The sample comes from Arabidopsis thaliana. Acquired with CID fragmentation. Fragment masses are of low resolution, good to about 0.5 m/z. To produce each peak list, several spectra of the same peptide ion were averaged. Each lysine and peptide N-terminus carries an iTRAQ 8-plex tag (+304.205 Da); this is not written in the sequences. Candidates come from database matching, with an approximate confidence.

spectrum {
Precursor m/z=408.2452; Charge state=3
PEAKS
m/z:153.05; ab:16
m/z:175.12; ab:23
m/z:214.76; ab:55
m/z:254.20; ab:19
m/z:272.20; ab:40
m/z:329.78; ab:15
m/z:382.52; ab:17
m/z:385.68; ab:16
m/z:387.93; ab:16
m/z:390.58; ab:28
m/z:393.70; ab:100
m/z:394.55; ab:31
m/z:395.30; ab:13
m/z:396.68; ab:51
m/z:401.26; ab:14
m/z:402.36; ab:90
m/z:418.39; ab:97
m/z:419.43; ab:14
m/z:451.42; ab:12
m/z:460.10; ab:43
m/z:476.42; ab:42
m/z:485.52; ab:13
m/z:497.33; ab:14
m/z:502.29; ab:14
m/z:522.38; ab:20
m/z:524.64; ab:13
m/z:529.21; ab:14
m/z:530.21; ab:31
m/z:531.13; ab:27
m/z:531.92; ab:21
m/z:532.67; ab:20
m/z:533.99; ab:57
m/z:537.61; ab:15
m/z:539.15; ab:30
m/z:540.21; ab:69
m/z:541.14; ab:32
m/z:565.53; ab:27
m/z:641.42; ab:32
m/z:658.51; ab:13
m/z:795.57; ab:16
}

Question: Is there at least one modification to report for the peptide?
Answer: Nope.

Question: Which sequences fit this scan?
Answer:
- LFTERPR, probability 95%

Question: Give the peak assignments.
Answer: b1 = 418.39, parent-H2O(3+) = 402.36, b5(2+) = 476.42, y2 = 272.20, b2 = 565.53, y1 = 175.12, y2-H2O = 254.20, b4 = 795.57, y5(2+) = 329.78, b1+i = 419.43, y5 = 658.51

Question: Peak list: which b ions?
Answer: b1, b2, b4 and b5.

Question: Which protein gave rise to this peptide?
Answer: Glutathione S-transferase F2 (GSTF2, P46422), residues 188 to 194; number of other genes with the same peptide: 1.

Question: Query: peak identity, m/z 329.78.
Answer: The peak at m/z 329.78 belongs to y5(2+), i.e. the last 5 residues (TERPR), charge 2+.